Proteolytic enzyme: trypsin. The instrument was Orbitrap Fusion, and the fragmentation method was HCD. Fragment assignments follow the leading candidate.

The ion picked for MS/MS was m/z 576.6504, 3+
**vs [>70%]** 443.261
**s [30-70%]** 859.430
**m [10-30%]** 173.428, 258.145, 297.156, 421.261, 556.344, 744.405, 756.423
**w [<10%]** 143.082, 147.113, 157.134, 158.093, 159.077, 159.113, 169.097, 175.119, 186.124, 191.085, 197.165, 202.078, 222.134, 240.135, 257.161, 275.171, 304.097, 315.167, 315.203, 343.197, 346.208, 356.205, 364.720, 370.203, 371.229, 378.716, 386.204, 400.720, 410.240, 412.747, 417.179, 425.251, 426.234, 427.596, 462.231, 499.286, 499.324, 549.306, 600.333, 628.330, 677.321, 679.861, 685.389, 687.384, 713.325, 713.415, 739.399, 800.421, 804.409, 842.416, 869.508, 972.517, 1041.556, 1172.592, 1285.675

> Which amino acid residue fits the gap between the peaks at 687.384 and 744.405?
The match is glycine (G): gap 57.021, residue mass 57.021.

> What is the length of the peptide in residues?
The peptide is 16 residues long.

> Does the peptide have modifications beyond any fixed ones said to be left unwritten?
The answer is no.

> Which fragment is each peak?
y(4) (443.26) | y(8) (859.43) | b(7) (756.42) | int. PAQ (297.16) | y(7) (744.41) | y(2)-NH3 (258.15) | b(5) (556.34) | y(3) (346.21) | b(11) (1172.59) | y(1) (147.11) | b(6) (685.39) | int. EKG (315.17) | int. DGM (304.10) | y(6) (687.38) | y(2) (275.17) | b(3) (371.23) | b(4) (499.32) | y(4)-H2O (425.25) | y(2)-H2O (257.16) | b(7)^2 (378.72) | b(8) (869.51) | int. PA (169.10) | b(10) (1041.56) | b(7)-NH3 (739.40) | int. KG (186.12) | int. KGEA (386.20) | y(9) (972.52) | y(15)^2 (800.42) | y(4)-NH3 (426.23) | b(12) (1285.68) | int. IDGM (417.18) | b(7)-NH3^2 (370.20) | int. IPAQ (410.24) | y(4)^2 (222.13) | b(6)^2 (343.20)

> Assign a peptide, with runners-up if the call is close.
  KLEKGEAIDGMIPAQK (confidence 0.99)